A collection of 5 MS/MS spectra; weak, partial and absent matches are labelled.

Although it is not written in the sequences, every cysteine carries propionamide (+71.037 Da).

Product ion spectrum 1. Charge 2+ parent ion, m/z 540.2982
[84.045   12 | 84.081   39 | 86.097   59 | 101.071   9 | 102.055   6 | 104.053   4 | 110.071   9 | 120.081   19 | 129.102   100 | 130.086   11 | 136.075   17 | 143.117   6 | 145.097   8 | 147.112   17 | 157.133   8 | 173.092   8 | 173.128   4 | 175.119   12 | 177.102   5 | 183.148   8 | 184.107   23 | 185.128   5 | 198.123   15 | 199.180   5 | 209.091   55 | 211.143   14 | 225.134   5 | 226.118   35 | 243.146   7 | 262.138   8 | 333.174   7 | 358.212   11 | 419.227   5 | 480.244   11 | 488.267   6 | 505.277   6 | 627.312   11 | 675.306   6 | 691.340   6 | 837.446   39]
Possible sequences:
  NKPLFFADK - 0.99
Modified residues: none
Error: +0.7 ppm
Bond coverage: 6 of 8
Annotation:
  84.081 immonium K-NH3
  86.097 immonium L/I
  120.081 immonium F
  129.102 y1-H2O+
  130.086 y1-NH3+
  147.112 y1+
  225.134 b2-H2O+
  226.118 b2-NH3+
  243.146 b2+
  262.138 y2+
  333.174 y3+
  358.212 internal PLF
  419.227 y7++
  480.244 y4+
  505.277 internal PLFF
  627.312 y5+
  691.340 internal PLFFAD
  837.446 y7+

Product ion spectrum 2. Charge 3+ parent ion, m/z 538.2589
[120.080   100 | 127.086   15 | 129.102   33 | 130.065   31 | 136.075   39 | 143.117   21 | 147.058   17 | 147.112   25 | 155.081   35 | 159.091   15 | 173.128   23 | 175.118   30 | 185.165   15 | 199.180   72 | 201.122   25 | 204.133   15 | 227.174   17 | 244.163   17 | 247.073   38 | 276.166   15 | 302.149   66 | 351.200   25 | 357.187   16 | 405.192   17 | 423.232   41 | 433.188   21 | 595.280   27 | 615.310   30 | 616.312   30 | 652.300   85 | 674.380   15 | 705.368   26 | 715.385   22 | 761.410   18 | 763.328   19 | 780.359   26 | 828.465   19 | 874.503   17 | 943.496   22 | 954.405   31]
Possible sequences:
  IIPGFMCQGGDFTR - 0.99
Modified residues: only the fixed ones
Error: +0.7 ppm
Bond coverage: 8 of 13
Annotation:
  120.080 immonium F
  175.118 y1+
  199.180 a2+
  227.174 b2+
  276.166 y2+
  302.149 internal PGF
  423.232 y3+
  433.188 internal PGFM
  595.280 y5+
  652.300 y6+
  763.328 y7-NH3+
  780.359 y7+
  954.405 y8+

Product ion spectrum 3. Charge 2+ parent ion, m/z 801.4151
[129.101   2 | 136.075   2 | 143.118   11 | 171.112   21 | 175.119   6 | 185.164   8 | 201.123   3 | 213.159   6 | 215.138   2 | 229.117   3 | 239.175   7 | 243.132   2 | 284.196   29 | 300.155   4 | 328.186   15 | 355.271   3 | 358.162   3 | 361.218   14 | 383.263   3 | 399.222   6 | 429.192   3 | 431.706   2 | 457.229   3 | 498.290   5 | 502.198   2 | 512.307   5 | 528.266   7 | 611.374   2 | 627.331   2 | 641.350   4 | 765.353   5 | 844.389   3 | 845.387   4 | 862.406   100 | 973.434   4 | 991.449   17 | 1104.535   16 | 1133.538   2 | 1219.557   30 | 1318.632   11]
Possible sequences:
  AVLVDLEPGTMDSVR - 0.99
Modified residues: none
Error: +1.6 ppm
Bond coverage: 9 of 14
Annotation:
  143.118 a2+
  171.112 b2+
  175.119 y1+
  185.164 internal VL-CO
  201.123 internal DL-CO
  213.159 internal VL
  215.138 internal LE-CO
  229.117 internal DL
  243.132 internal LE
  284.196 b3+
  328.186 internal LVD
  355.271 a4+
  358.162 internal DLE
  361.218 y3+
  383.263 b4+
  431.706 y8++
  457.229 internal VDLE
  498.290 b5+
  502.198 internal PGTMD
  611.374 b6+
  765.353 y7+
  844.389 y8-H2O+
  845.387 y8-NH3+
  862.406 y8+
  973.434 y9-H2O+
  991.449 y9+
  1104.535 y10+
  1219.557 y11+
  1318.632 y12+

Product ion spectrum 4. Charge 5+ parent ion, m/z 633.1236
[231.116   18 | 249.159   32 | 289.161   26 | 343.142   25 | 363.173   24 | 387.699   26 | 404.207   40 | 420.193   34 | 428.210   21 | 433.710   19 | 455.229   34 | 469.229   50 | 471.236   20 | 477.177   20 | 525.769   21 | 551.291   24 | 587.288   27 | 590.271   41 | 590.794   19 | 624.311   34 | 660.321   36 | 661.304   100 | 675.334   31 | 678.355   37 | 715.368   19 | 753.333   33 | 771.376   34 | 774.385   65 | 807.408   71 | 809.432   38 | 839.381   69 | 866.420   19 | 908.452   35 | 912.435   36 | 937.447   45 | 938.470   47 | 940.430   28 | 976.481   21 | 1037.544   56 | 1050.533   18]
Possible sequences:
  ALSDHHIYLEGTLLKPNM[+15.9949]VTPGHACTQK - 0.60
Annotation:
  363.173 internal PGHA
  387.699 b7++
  469.229 b8++
  525.769 b9++
  660.321 b12-H2O++
  661.304 b6+
  774.385 b7+
  912.435 y8+
  937.447 b8+
  1050.533 b9+

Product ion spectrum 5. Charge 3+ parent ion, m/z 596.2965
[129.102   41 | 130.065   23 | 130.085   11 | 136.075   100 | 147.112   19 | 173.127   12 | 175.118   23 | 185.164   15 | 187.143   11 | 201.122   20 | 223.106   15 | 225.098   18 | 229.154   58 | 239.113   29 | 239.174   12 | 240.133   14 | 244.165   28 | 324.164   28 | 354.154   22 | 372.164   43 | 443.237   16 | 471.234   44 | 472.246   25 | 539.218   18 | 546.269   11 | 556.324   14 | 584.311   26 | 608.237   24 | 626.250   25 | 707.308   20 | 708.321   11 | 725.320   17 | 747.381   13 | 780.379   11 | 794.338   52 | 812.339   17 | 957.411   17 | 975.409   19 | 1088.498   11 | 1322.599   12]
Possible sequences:
  THNGESVSYLFSHVPL - 0.99
Modified residues: none
Error: -0.5 ppm
Bond coverage: 9 of 15
Annotation:
  136.075 immonium Y
  225.098 internal SH
  229.154 y2+
  239.113 b2+
  324.164 internal SHV
  354.154 b7-H2O++
  372.164 internal FSH
  471.234 internal FSHV
  539.218 b5+
  608.237 b6-H2O+
  626.250 b6+
  707.308 b7-H2O+
  725.320 b7+
  794.338 b8-H2O+
  812.339 b8+
  957.411 b9-H2O+
  975.409 b9+
  1088.498 b10+
  1322.599 b12+

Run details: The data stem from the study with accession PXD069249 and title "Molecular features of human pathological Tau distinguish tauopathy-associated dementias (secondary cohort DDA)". The sample is from Homo sapiens. Proteolytic enzyme: trypsin. The mass spectrometer used was Q Exactive HF, with HCD as the fragmentation method.